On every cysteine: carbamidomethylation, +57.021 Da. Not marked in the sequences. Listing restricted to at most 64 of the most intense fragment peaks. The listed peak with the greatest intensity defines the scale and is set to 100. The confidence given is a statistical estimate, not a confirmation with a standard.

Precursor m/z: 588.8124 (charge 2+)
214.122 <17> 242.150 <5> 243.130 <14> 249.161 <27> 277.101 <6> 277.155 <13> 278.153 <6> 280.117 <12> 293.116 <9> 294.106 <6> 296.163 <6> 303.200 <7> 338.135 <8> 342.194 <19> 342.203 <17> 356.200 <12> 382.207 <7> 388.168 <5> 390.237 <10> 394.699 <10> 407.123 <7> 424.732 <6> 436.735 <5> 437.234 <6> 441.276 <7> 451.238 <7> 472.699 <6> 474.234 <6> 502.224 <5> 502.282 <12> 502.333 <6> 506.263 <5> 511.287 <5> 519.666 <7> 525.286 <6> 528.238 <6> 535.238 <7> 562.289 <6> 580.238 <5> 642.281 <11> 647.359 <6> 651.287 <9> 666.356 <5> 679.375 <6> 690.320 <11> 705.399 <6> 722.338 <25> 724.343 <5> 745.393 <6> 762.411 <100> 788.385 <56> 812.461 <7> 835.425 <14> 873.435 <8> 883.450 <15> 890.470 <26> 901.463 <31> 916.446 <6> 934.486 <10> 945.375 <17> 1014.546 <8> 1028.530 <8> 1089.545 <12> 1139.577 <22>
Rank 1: LEVIADELM(+15.99)K (confidence 0.90)
Monoisotopic mass: 1175.6108 Da; Precursor error: -0.4 ppm; Share of listed intensity explained: 10%; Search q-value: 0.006; Taxon: Saccharomyces cerevisiae; Observed mass: 1175.610 Da; Order not shown by the fragments: L1-E2, A5-K10
Ions assigned:
b2 243.130
b3 342.203
y6 722.338
y7 835.425
y8 934.486

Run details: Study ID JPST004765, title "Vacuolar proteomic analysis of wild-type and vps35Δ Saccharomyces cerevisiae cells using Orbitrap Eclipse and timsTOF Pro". Sample origin: Saccharomyces cerevisiae. Conditions of this sample: strain: BY4741; material: isolated vacuoles; genotype: wild type; time: stationary phase. Proteins were proteolysed with trypsin.